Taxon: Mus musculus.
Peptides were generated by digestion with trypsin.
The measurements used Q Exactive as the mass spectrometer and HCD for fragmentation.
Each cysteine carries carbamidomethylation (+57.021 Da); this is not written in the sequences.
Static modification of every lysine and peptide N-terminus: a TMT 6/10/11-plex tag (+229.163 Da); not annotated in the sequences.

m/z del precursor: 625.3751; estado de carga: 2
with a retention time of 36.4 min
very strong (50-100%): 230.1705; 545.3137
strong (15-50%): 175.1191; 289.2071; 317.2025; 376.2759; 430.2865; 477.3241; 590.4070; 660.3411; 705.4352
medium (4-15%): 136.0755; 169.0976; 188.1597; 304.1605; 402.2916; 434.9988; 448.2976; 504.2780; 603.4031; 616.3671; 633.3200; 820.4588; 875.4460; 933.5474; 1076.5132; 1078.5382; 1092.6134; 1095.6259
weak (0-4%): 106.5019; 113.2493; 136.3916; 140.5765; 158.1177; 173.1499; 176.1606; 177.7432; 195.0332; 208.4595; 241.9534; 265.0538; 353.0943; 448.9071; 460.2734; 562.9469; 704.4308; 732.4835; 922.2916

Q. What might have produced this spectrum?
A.
#1 SLN(deam)DITK | 0.99

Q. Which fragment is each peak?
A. cleaved tag = 230.17; b(3) = 545.31; y(4) = 705.44; y(1) = 376.28; b(1) = 317.20; y(3) = 590.41; b(4) = 660.34; b(2) = 430.29; y(2) = 477.32; a(1) = 289.21; a(2) = 402.29; y(5) = 820.46; precursor-H2O^2 = 616.37; y(6) = 933.55

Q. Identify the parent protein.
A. ATP synthase peripheral stalk subunit OSCP, mitochondrial (Atp5po, Q9DB20), residues 91 to 97.

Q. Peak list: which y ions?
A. y1, y2, y3, y4, y5 and y6.

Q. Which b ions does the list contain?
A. b1, b2, b3 and b4.